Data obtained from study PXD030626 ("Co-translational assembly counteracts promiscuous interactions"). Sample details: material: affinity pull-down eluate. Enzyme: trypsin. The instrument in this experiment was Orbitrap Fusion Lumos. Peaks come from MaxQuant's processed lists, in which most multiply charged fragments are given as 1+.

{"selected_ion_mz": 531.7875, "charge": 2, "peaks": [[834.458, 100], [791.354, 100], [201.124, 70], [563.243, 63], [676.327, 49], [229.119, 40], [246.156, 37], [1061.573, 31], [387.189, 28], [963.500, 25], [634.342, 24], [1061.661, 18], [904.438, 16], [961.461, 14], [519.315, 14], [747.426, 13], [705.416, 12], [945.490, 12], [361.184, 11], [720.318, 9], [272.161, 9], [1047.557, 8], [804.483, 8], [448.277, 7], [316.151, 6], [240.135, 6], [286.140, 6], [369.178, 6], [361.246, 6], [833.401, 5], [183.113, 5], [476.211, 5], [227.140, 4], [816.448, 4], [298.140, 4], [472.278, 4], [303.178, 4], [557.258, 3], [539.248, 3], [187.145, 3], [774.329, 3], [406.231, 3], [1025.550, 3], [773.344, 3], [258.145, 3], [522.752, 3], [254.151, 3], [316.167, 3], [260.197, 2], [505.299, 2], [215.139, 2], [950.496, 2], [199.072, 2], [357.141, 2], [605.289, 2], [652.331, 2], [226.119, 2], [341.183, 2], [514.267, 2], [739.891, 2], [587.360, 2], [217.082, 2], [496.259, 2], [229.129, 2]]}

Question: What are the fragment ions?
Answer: y2 +LK 260.197 | y3 +T 361.246 | y4 +S 448.277 | y5 +A 519.315 | y6 +D 634.342 | y7 +L 747.426 | y8 +S 834.458 | y9 +E 963.500 | b2 +VE 229.119 | b3 +S 316.151 | y8-H2O 816.448 | y9-H2O 945.490 | b3-H2O 298.140 | a2 201.124 | internal SLDA 387.189

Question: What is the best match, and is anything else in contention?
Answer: VESLDASTLK
Estimated confidence: high

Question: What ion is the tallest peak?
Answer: mz=834.458; ion=y8; description=the last 8 residues (SLDASTLK), charge 1+

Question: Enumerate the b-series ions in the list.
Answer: b2 and b3.